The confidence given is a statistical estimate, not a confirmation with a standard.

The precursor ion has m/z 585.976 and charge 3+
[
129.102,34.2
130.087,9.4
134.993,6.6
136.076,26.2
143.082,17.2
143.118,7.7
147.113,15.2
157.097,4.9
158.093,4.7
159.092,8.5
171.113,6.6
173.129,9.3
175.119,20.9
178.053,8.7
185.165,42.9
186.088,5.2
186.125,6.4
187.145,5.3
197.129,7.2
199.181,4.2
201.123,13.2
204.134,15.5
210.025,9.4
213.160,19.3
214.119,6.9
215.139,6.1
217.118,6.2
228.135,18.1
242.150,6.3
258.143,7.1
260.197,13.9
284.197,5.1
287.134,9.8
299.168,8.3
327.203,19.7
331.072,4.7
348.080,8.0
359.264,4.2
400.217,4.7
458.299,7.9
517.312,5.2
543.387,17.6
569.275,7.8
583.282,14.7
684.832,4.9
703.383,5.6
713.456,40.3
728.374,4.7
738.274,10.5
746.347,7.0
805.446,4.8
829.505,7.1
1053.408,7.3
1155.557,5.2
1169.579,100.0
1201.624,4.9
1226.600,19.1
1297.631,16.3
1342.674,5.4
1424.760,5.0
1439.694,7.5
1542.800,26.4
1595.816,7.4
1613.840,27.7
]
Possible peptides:
* [Carbamyl]-VASIDREHGFVNAIGK 0.75
* another sequence or form 0.25
Measured neutral mass: 1754.906 Da
Assignments: 129.102 is y1-H2O | 1613.840 is y15 | 1542.800 is y14 | 143.082 is b1 | 204.134 is y2 | 147.113 is y1 | 130.087 is y1-NH3 | 569.275 is b10-H2O²⁺ | 1439.694 is b13 | 1595.816 is y15-H2O | 214.119 is b2 | 186.125 is a2 | 242.150 is internal AIG | 1342.674 is y12 | 1155.557 is b10 | 684.832 is b12²⁺ | 805.446 is y8 | 728.374 is y13²⁺

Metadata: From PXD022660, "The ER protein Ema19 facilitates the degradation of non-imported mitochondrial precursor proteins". Species listed for the study: Chlamydomonas reinhardtii and Saccharomyces cerevisiae. Experimental condition: material: cell lysate; medium: full medium with 2% glucose; extract: GFP-Trap co-immunoprecipitation, on-bead tryptic digest. Enzyme: trypsin. The instrument in this experiment was Q Exactive HF. Processing: isotope clusters collapsed and converted to charge 1; other peaks left as measured.